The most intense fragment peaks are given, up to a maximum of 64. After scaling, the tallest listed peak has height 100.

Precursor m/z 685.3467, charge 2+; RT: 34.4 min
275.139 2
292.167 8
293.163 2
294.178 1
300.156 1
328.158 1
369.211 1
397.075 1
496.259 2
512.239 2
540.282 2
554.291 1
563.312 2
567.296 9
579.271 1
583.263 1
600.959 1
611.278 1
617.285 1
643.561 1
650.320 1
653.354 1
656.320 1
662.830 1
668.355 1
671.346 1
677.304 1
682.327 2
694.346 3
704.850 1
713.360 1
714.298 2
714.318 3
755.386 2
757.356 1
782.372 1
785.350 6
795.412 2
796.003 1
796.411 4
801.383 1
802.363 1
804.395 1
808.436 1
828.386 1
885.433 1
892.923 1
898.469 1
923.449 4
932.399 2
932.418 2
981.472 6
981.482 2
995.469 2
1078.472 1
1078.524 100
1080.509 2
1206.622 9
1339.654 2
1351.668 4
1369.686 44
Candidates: {"YKPGELDAMAFK": "very strong, 99%"}
Chemical formula: C63H96N14O18S
Calculated mass: 1368.6748 Da
Share of listed intensity explained: 70%
Bonds covered: 8 of 11
Neutral mass: 1368.679 Da
Interpreted peaks: 275.139 (b2-17) | 292.167 (b2) | 294.178 (y2) | 300.156 (int(GEL)) | 496.259 (y4) | 512.239 (int(PGELD)) | 567.296 (y5) | 671.346 (b6-17) | 682.327 (y6) | 795.412 (y7) | 981.472 (y9) | 1078.524 (y10) | 1206.622 (y11) | 1369.686 (p)

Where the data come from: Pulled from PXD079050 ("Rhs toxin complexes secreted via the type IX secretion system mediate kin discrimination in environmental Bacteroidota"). This one is from Chryseobacterium nematophagum. Sample details: material: culture supernatant (secreted proteins); time: overnight culture; extract: TCA precipitation. Enzymatic digestion was performed using trypsin. Instrument = timsTOF HT.